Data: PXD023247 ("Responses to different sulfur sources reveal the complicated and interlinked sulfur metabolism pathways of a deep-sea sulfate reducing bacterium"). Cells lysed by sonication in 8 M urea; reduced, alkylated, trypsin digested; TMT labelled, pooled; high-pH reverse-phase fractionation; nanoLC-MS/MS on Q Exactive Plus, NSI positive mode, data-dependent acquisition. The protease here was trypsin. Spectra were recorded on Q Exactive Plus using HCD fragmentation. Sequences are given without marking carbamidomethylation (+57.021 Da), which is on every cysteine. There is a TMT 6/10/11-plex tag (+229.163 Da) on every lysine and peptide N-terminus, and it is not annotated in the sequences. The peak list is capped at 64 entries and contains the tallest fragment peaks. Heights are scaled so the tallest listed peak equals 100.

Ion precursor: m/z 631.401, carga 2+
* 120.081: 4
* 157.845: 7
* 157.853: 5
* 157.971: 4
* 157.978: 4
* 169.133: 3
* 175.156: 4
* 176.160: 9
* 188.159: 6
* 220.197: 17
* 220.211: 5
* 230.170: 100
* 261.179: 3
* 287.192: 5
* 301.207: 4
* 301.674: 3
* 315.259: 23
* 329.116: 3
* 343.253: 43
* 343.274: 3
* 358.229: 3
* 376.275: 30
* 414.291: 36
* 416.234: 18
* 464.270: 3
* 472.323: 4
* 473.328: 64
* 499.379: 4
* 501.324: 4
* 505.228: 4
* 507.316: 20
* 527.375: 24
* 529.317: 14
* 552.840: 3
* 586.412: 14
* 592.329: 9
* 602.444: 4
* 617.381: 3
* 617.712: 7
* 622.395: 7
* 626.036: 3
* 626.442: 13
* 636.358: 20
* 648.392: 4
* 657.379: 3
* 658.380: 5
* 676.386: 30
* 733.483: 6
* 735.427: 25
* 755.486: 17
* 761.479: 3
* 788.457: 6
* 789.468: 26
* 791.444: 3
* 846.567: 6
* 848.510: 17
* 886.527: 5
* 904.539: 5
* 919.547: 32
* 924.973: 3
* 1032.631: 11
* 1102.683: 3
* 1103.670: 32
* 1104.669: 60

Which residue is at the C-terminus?
Lysine [K].

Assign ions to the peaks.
[(230.170, "cleaved tag"), (315.259, "a1"), (343.253, "b1"), (376.275, "y1"), (414.291, "b2"), (499.379, "a3"), (507.316, "y2"), (527.375, "b3"), (622.395, "parent-H2O++"), (626.442, "b4"), (636.358, "y3"), (735.427, "y4"), (755.486, "b5"), (848.510, "y5"), (886.527, "b6"), (919.547, "y6")]

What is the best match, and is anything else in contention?
IAIVEMK (prob. 0.98)